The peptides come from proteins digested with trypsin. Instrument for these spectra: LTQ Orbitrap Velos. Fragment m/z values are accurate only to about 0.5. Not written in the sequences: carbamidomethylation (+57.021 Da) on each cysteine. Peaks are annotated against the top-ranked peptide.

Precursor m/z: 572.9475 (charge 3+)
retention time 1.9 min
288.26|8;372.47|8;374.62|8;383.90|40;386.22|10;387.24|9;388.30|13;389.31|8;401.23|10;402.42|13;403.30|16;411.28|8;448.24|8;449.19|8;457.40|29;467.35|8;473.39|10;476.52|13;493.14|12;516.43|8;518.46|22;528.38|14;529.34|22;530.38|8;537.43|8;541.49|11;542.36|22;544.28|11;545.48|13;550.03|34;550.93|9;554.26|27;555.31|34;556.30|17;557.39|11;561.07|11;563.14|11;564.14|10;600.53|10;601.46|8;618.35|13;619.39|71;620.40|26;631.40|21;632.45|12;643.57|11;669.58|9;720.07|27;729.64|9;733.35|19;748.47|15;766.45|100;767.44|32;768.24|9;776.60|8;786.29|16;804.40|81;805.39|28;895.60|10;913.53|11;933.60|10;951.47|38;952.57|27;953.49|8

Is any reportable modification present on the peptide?
No, nothing to report.

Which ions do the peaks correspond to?
y3 389.31
y4 518.46
y5 619.39
y6 766.45
y6 2+ 383.90
y7 913.53
y7 2+ 457.40
b5 618.35
b6 733.35
b7 804.40
b8 951.47
b8 2+ 476.52
b9 2+ 550.03
b10 2+ 600.53
y5 M+1 620.40
y6 M+1 767.44
b7 M+1 805.39
b8 M+1 952.57

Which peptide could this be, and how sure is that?
  LFDELDAFFTELEK (prob. 0.99)